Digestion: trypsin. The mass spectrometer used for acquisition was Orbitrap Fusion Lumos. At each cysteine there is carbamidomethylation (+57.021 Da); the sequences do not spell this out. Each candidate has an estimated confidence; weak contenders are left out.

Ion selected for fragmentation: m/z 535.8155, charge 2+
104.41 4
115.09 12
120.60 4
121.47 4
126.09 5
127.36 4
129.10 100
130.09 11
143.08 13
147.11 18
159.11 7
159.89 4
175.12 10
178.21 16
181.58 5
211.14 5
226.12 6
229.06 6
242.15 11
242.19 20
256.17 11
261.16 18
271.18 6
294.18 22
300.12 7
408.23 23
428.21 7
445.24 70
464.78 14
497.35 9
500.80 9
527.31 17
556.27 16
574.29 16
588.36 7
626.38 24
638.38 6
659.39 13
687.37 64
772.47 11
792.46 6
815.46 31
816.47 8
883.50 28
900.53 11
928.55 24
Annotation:
y1 +K 147.11
y2 +N 261.16
y4 +PS 445.24
y5 +E 574.29
y6 +L 687.37
y7 +K 815.46
y7++ 408.23
y8 +L 928.55
y8++ 464.78
b2 +AA 143.08
b3 +L 256.17
b5 +KL 497.35
b6 +E 626.38
y1-H2O 129.10
y1-NH3 130.09
y4-NH3 428.21
y5-H2O 556.27
b8-H2O 792.46
a2 115.09
parent-NH3++ 527.31
int. LK 242.19
Peptide call: AALKLEPSNK
Probability correct: 0.99
Not ruled out: none
PTMs: none
Formula: C47H83N13O15
Theoretical neutral mass: 1069.6132 Da
Mass error: +3.1 ppm
Backbone bonds with an ion: 7 of 9
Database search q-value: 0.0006